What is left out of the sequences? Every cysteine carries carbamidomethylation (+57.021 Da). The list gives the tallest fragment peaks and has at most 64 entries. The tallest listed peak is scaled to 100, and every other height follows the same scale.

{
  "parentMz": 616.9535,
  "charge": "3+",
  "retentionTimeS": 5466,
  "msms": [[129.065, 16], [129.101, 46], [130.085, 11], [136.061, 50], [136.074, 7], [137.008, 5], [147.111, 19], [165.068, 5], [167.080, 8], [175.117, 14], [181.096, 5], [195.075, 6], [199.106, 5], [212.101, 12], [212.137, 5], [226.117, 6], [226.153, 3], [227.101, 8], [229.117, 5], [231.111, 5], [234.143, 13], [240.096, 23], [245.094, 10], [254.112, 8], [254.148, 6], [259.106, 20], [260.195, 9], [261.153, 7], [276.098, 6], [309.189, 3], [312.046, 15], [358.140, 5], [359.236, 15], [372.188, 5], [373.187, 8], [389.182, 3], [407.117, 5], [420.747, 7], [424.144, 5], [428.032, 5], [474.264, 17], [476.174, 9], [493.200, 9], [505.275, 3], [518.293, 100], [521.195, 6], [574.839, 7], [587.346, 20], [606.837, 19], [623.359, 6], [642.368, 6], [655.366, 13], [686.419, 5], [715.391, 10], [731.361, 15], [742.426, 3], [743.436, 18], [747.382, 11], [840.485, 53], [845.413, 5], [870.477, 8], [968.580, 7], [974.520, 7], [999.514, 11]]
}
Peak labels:
* 175.12 = y1
* 240.10 = b2-H2O
* 254.15 = internal-PGV
* 359.24 = y3
* 373.19 = internal-PM(ox)K
* 420.75 = y8^2+
* 474.26 = y4
* 574.84 = y11-CH4SO^2+
* 587.35 = y5
* 606.84 = y11^2+
* 655.37 = y12^2+
* 686.42 = y6
* 743.44 = y7
* 747.38 = y14-H3PO4^2+
* 840.49 = y8
* 968.58 = y9
Possible sequences: {"EQDS(ph)PPM(ox)KPGVLDAIR": 0.90}
Elemental formula: C75H126N21O29PS
Share of listed intensity explained: 31%
Backbone bonds with an ion: 10 of 15
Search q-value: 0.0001
Precursor neutral mass: 1847.839 Da
Stretches of unproven order: E1-S4, P6-M7, A14-I15

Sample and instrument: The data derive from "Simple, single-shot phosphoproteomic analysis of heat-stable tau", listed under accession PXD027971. The study covers Macaca mulatta and Rattus norvegicus. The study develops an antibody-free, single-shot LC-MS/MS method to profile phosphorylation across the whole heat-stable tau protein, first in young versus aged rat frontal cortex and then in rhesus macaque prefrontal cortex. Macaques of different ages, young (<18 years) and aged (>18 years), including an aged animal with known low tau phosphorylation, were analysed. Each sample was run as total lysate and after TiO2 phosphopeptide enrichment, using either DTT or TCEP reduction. Cleaved with trypsin. The instrument in this experiment was Q Exactive.